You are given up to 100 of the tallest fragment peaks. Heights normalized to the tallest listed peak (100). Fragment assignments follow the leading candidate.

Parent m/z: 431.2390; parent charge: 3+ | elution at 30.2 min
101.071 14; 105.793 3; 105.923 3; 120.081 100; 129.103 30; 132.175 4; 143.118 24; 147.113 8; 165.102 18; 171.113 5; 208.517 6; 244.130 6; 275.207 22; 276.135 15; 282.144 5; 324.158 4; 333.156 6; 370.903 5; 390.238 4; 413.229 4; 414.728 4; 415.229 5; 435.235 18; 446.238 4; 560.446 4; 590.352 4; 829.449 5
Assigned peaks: 147.113 y1, 275.207 y2, 390.238 y3, 590.352 y5, 276.135 b2, 333.156 b3, 446.238 b4, 129.103 y1-H2O, 829.449 y7-NH3, 414.728 y7-H2O²⁺, 415.229 y7-NH3²⁺, 143.118 internal GL-CO, 171.113 internal GL, 244.130 internal DK, 101.071 immonium Q, 120.081 immonium F
Candidates, best first:
* FQGLQQTVDKK, probability 0.99
PTMs: none
Precursor mass error: +1.5 ppm
Protein match: Cubilin (CUBN, O60494)
Protein positions: 124-134
Residues the ladder does not order: F1-Q2, T7-V8

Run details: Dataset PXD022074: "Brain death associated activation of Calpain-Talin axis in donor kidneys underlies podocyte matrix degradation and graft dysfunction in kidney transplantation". The specimen is from Homo sapiens. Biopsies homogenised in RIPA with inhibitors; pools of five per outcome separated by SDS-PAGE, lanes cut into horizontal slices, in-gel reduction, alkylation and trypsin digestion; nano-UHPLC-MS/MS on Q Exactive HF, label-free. Conditions of this sample: run type: fraction series; material: kidney cortex biopsy, pooled; fraction: gel slice 02. enzyme=trypsin. For these measurements the instrument was Q Exactive HF.